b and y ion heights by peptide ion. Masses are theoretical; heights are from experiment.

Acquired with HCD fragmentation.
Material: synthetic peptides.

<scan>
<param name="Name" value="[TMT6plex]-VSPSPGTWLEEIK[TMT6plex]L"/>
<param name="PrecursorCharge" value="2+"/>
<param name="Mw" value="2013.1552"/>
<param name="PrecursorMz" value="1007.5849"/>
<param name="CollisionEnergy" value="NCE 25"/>
<data>
<Peak moz="329.239" ab="849" annotation="b1"/>
<Peak moz="416.271" ab="919" annotation="b2"/>
<Peak moz="489.360" ab="390" annotation="y2"/>
<Peak moz="600.355" ab="470" annotation="b4"/>
<Peak moz="602.444" ab="260" annotation="y3"/>
<Peak moz="659.384" ab="50" annotation="y9++"/>
<Peak moz="707.911" ab="100" annotation="y10++"/>
<Peak moz="731.486" ab="250" annotation="y4"/>
<Peak moz="799.953" ab="170" annotation="y12++"/>
<Peak moz="843.469" ab="430" annotation="y13++"/>
<Peak moz="855.477" ab="120" annotation="b7"/>
<Peak moz="860.529" ab="150" annotation="y5"/>
<Peak moz="942.038" ab="999" annotation="b13++"/>
<Peak moz="973.613" ab="140" annotation="y6"/>
<Peak moz="1041.557" ab="100" annotation="b8"/>
<Peak moz="1154.641" ab="60" annotation="b9"/>
<Peak moz="1159.692" ab="80" annotation="y7"/>
<Peak moz="1283.683" ab="200" annotation="b10"/>
<Peak moz="1317.762" ab="110" annotation="y9"/>
<Peak moz="1412.726" ab="160" annotation="b11"/>
<Peak moz="1414.814" ab="320" annotation="y10"/>
<Peak moz="1525.810" ab="130" annotation="b12"/>
<Peak moz="1598.899" ab="420" annotation="y12"/>
<Peak moz="1685.931" ab="350" annotation="y13"/>
</data>
</scan>

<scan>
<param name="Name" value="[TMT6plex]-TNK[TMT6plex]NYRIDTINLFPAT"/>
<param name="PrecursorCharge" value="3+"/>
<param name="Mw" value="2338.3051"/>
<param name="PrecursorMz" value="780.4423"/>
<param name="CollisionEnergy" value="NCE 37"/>
<data>
<Peak moz="120.066" ab="20" annotation="y1"/>
<Peak moz="191.103" ab="60" annotation="y2"/>
<Peak moz="288.155" ab="519" annotation="y3"/>
<Peak moz="331.218" ab="20" annotation="b1"/>
<Peak moz="435.224" ab="40" annotation="y4"/>
<Peak moz="618.367" ab="40" annotation="b6++"/>
<Peak moz="674.909" ab="10" annotation="b7++"/>
<Peak moz="732.422" ab="240" annotation="b8++"/>
<Peak moz="782.946" ab="70" annotation="b9++"/>
<Peak moz="839.488" ab="80" annotation="b10++"/>
<Peak moz="896.510" ab="999" annotation="b11++"/>
<Peak moz="953.052" ab="300" annotation="b12++"/>
<Peak moz="1026.586" ab="110" annotation="b13++"/>
</data>
</scan>

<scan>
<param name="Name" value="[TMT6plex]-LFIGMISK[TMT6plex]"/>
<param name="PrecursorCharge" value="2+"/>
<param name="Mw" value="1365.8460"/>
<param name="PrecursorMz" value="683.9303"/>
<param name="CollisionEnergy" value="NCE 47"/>
<data>
<Peak moz="343.254" ab="999" annotation="b1"/>
<Peak moz="376.276" ab="280" annotation="y1"/>
<Peak moz="463.308" ab="380" annotation="y2"/>
<Peak moz="490.323" ab="639" annotation="b2"/>
<Peak moz="576.392" ab="130" annotation="y3"/>
<Peak moz="603.407" ab="150" annotation="b3"/>
<Peak moz="660.428" ab="350" annotation="b4"/>
<Peak moz="707.432" ab="50" annotation="y4"/>
<Peak moz="764.454" ab="190" annotation="y5"/>
<Peak moz="791.469" ab="100" annotation="b5"/>
<Peak moz="877.538" ab="50" annotation="y6"/>
</data>
</scan>

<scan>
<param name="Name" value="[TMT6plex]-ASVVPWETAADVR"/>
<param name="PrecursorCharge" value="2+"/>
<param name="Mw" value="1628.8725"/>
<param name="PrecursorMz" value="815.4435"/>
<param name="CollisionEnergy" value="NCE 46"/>
<data>
<Peak moz="175.119" ab="549" annotation="y1"/>
<Peak moz="274.187" ab="999" annotation="y2"/>
<Peak moz="301.207" ab="360" annotation="b1"/>
<Peak moz="388.239" ab="879" annotation="b2"/>
<Peak moz="487.308" ab="500" annotation="b3"/>
<Peak moz="531.289" ab="20" annotation="y5"/>
<Peak moz="586.376" ab="340" annotation="b4"/>
<Peak moz="632.336" ab="40" annotation="y6"/>
<Peak moz="761.379" ab="10" annotation="y7"/>
<Peak moz="869.508" ab="20" annotation="b6"/>
<Peak moz="947.458" ab="10" annotation="y8"/>
<Peak moz="1044.511" ab="30" annotation="y9"/>
</data>
</scan>

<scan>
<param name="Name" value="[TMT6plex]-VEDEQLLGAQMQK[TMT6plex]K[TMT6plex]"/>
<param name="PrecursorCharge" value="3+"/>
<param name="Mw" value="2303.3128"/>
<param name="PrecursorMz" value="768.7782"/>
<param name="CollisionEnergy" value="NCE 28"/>
<data>
<Peak moz="329.239" ab="480" annotation="b1"/>
<Peak moz="367.270" ab="100" annotation="y2++"/>
<Peak moz="376.276" ab="519" annotation="y1"/>
<Peak moz="431.300" ab="180" annotation="y3++"/>
<Peak moz="458.281" ab="270" annotation="b2"/>
<Peak moz="496.820" ab="280" annotation="y4++"/>
<Peak moz="560.849" ab="260" annotation="y5++"/>
<Peak moz="573.308" ab="999" annotation="b3"/>
<Peak moz="596.368" ab="230" annotation="y6++"/>
<Peak moz="624.879" ab="739" annotation="y7++"/>
<Peak moz="681.421" ab="480" annotation="y8++"/>
<Peak moz="702.351" ab="240" annotation="b4"/>
<Peak moz="733.534" ab="200" annotation="y2"/>
<Peak moz="737.963" ab="240" annotation="y9++"/>
<Peak moz="801.992" ab="220" annotation="y10++"/>
<Peak moz="830.409" ab="709" annotation="b5"/>
<Peak moz="861.592" ab="310" annotation="y3"/>
<Peak moz="866.513" ab="729" annotation="y11++"/>
<Peak moz="924.027" ab="200" annotation="y12++"/>
<Peak moz="943.493" ab="529" annotation="b6"/>
<Peak moz="965.029" ab="230" annotation="b13++"/>
<Peak moz="988.548" ab="360" annotation="y13++"/>
<Peak moz="992.633" ab="200" annotation="y4"/>
<Peak moz="1056.578" ab="250" annotation="b7"/>
<Peak moz="1113.599" ab="110" annotation="b8"/>
<Peak moz="1120.691" ab="130" annotation="y5"/>
<Peak moz="1184.636" ab="170" annotation="b9"/>
<Peak moz="1248.750" ab="270" annotation="y7"/>
</data>
</scan>

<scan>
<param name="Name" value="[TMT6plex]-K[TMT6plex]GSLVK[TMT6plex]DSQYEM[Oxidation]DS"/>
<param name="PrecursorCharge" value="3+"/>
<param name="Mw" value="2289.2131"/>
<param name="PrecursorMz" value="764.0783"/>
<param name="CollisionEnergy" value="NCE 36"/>
<data>
<Peak moz="106.050" ab="77" annotation="y1"/>
<Peak moz="221.077" ab="282" annotation="y2"/>
<Peak moz="294.218" ab="103" annotation="b1++"/>
<Peak moz="322.728" ab="51" annotation="b2++"/>
<Peak moz="366.244" ab="256" annotation="b3++"/>
<Peak moz="368.112" ab="307" annotation="y3"/>
<Peak moz="422.786" ab="333" annotation="b4++"/>
<Peak moz="472.321" ab="307" annotation="b5++"/>
<Peak moz="497.155" ab="51" annotation="y4"/>
<Peak moz="587.428" ab="179" annotation="b1"/>
<Peak moz="650.950" ab="384" annotation="b6++"/>
<Peak moz="660.218" ab="51" annotation="y5"/>
<Peak moz="708.463" ab="999" annotation="b7++"/>
<Peak moz="731.482" ab="51" annotation="b3"/>
<Peak moz="751.979" ab="333" annotation="b8++"/>
<Peak moz="816.008" ab="973" annotation="b9++"/>
<Peak moz="844.566" ab="77" annotation="b4"/>
<Peak moz="897.540" ab="436" annotation="b10++"/>
<Peak moz="943.634" ab="77" annotation="b5"/>
<Peak moz="962.061" ab="666" annotation="b11++"/>
</data>
</scan>

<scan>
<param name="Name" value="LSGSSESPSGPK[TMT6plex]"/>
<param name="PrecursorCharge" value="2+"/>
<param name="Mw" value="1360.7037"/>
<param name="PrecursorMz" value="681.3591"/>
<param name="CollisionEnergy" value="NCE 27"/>
<data>
<Peak moz="201.123" ab="30" annotation="b2"/>
<Peak moz="345.177" ab="40" annotation="b4"/>
<Peak moz="376.276" ab="30" annotation="y1"/>
<Peak moz="401.237" ab="70" annotation="y6++"/>
<Peak moz="432.209" ab="30" annotation="b5"/>
<Peak moz="473.328" ab="160" annotation="y2"/>
<Peak moz="509.274" ab="20" annotation="y8++"/>
<Peak moz="530.350" ab="130" annotation="y3"/>
<Peak moz="552.790" ab="30" annotation="y9++"/>
<Peak moz="561.251" ab="80" annotation="b6"/>
<Peak moz="581.301" ab="130" annotation="y10++"/>
<Peak moz="617.382" ab="80" annotation="y4"/>
<Peak moz="624.817" ab="50" annotation="y11++"/>
<Peak moz="648.284" ab="140" annotation="b7"/>
<Peak moz="714.435" ab="999" annotation="y5"/>
<Peak moz="745.336" ab="20" annotation="b8"/>
<Peak moz="801.467" ab="340" annotation="y6"/>
<Peak moz="832.368" ab="20" annotation="b9"/>
<Peak moz="889.390" ab="10" annotation="b10"/>
<Peak moz="930.509" ab="90" annotation="y7"/>
<Peak moz="1017.541" ab="60" annotation="y8"/>
</data>
</scan>

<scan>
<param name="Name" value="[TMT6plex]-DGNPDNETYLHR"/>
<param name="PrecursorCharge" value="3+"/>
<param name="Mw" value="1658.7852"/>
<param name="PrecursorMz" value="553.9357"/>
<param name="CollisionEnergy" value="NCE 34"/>
<data>
<Peak moz="175.119" ab="310" annotation="y1"/>
<Peak moz="294.666" ab="30" annotation="y4++"/>
<Peak moz="312.178" ab="170" annotation="y2"/>
<Peak moz="345.197" ab="70" annotation="b1"/>
<Peak moz="402.219" ab="90" annotation="b2"/>
<Peak moz="425.262" ab="190" annotation="y3"/>
<Peak moz="466.733" ab="40" annotation="y7++"/>
<Peak moz="516.262" ab="999" annotation="b3"/>
<Peak moz="572.773" ab="20" annotation="y9++"/>
<Peak moz="588.325" ab="290" annotation="y4"/>
<Peak moz="613.314" ab="30" annotation="b4"/>
<Peak moz="689.373" ab="370" annotation="y5"/>
<Peak moz="728.341" ab="260" annotation="b5"/>
<Peak moz="818.416" ab="140" annotation="y6"/>
<Peak moz="842.384" ab="90" annotation="b6"/>
<Peak moz="932.458" ab="190" annotation="y7"/>
<Peak moz="971.427" ab="40" annotation="b7"/>
<Peak moz="1047.485" ab="40" annotation="y8"/>
</data>
</scan>

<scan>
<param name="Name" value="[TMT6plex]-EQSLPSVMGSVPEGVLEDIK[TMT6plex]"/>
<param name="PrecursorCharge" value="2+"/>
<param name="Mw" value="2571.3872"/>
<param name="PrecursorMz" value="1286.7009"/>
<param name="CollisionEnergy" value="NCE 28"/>
<data>
<Peak moz="359.213" ab="60" annotation="b1"/>
<Peak moz="376.276" ab="210" annotation="y1"/>
<Peak moz="487.271" ab="90" annotation="b2"/>
<Peak moz="489.360" ab="480" annotation="y2"/>
<Peak moz="574.303" ab="160" annotation="b3"/>
<Peak moz="604.387" ab="120" annotation="y3"/>
<Peak moz="687.387" ab="999" annotation="b4"/>
<Peak moz="733.429" ab="80" annotation="y4"/>
<Peak moz="784.440" ab="30" annotation="b5"/>
<Peak moz="846.513" ab="120" annotation="y5"/>
<Peak moz="871.472" ab="60" annotation="b6"/>
<Peak moz="943.511" ab="50" annotation="y16++"/>
<Peak moz="945.582" ab="20" annotation="y6"/>
<Peak moz="970.541" ab="210" annotation="b7"/>
<Peak moz="1000.053" ab="10" annotation="y17++"/>
<Peak moz="1002.603" ab="120" annotation="y7"/>
<Peak moz="1101.581" ab="160" annotation="b8"/>
<Peak moz="1107.598" ab="10" annotation="y19++"/>
<Peak moz="1158.603" ab="50" annotation="b9"/>
<Peak moz="1228.699" ab="729" annotation="y9"/>
<Peak moz="1245.635" ab="110" annotation="b10"/>
<Peak moz="1327.767" ab="100" annotation="y10"/>
<Peak moz="1344.703" ab="470" annotation="b11"/>
<Peak moz="1414.799" ab="40" annotation="y11"/>
<Peak moz="1471.821" ab="150" annotation="y12"/>
<Peak moz="1570.798" ab="30" annotation="b13"/>
<Peak moz="1602.861" ab="110" annotation="y13"/>
<Peak moz="1726.888" ab="20" annotation="b15"/>
<Peak moz="1839.972" ab="10" annotation="b16"/>
<Peak moz="1886.014" ab="150" annotation="y16"/>
<Peak moz="1969.015" ab="10" annotation="b17"/>
</data>
</scan>

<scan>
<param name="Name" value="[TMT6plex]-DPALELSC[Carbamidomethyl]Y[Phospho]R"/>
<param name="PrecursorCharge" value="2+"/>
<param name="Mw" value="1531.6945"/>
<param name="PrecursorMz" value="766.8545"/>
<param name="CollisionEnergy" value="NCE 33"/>
<data>
<Peak moz="175.119" ab="90" annotation="y1"/>
<Peak moz="345.197" ab="999" annotation="b1"/>
<Peak moz="418.149" ab="20" annotation="y2"/>
<Peak moz="442.250" ab="30" annotation="b2"/>
<Peak moz="513.287" ab="90" annotation="b3"/>
<Peak moz="578.179" ab="20" annotation="y3"/>
<Peak moz="594.760" ab="30" annotation="y9++"/>
<Peak moz="626.371" ab="100" annotation="b4"/>
<Peak moz="665.211" ab="80" annotation="y4"/>
<Peak moz="755.414" ab="220" annotation="b5"/>
<Peak moz="778.295" ab="130" annotation="y5"/>
<Peak moz="868.498" ab="90" annotation="b6"/>
<Peak moz="907.338" ab="40" annotation="y6"/>
<Peak moz="955.530" ab="50" annotation="b7"/>
<Peak moz="1020.422" ab="60" annotation="y7"/>
<Peak moz="1091.459" ab="40" annotation="y8"/>
<Peak moz="1188.512" ab="609" annotation="y9"/>
<Peak moz="1358.590" ab="30" annotation="b9"/>
</data>
</scan>

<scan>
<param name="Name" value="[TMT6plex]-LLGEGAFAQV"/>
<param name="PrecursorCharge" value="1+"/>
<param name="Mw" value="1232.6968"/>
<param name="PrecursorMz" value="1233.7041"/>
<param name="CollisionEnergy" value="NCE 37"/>
<data>
<Peak moz="246.145" ab="30" annotation="y2"/>
<Peak moz="343.254" ab="999" annotation="b1"/>
<Peak moz="456.338" ab="519" annotation="b2"/>
<Peak moz="513.360" ab="340" annotation="b3"/>
<Peak moz="642.402" ab="509" annotation="b4"/>
<Peak moz="699.424" ab="729" annotation="b5"/>
<Peak moz="770.461" ab="709" annotation="b6"/>
<Peak moz="917.529" ab="360" annotation="b7"/>
<Peak moz="988.567" ab="150" annotation="b8"/>
<Peak moz="1116.625" ab="50" annotation="b9"/>
</data>
</scan>

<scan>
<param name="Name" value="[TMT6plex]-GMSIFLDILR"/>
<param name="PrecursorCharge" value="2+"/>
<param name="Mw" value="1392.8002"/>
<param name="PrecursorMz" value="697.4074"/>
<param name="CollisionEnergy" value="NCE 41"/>
<data>
<Peak moz="175.119" ab="939" annotation="y1"/>
<Peak moz="287.192" ab="230" annotation="b1"/>
<Peak moz="288.203" ab="110" annotation="y2"/>
<Peak moz="401.287" ab="999" annotation="y3"/>
<Peak moz="418.232" ab="210" annotation="b2"/>
<Peak moz="505.264" ab="430" annotation="b3"/>
<Peak moz="516.314" ab="90" annotation="y4"/>
<Peak moz="618.348" ab="679" annotation="b4"/>
<Peak moz="629.398" ab="50" annotation="y5"/>
<Peak moz="765.417" ab="509" annotation="b5"/>
<Peak moz="776.466" ab="100" annotation="y6"/>
<Peak moz="878.501" ab="110" annotation="b6"/>
<Peak moz="889.551" ab="50" annotation="y7"/>
<Peak moz="976.583" ab="110" annotation="y8"/>
<Peak moz="993.528" ab="929" annotation="b7"/>
<Peak moz="1106.612" ab="60" annotation="b8"/>
<Peak moz="1107.623" ab="70" annotation="y9"/>
</data>
</scan>

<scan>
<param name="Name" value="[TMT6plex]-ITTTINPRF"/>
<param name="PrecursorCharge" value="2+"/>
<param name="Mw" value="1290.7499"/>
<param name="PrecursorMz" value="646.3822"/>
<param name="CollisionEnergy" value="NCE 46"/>
<data>
<Peak moz="166.086" ab="30" annotation="y1"/>
<Peak moz="322.187" ab="40" annotation="y2"/>
<Peak moz="343.254" ab="629" annotation="b1"/>
<Peak moz="419.240" ab="370" annotation="y3"/>
<Peak moz="444.302" ab="400" annotation="b2"/>
<Peak moz="533.283" ab="100" annotation="y4"/>
<Peak moz="545.350" ab="609" annotation="b3"/>
<Peak moz="646.397" ab="999" annotation="b4"/>
<Peak moz="747.415" ab="60" annotation="y6"/>
<Peak moz="759.481" ab="180" annotation="b5"/>
<Peak moz="848.462" ab="80" annotation="y7"/>
<Peak moz="873.524" ab="140" annotation="b6"/>
<Peak moz="949.510" ab="110" annotation="y8"/>
</data>
</scan>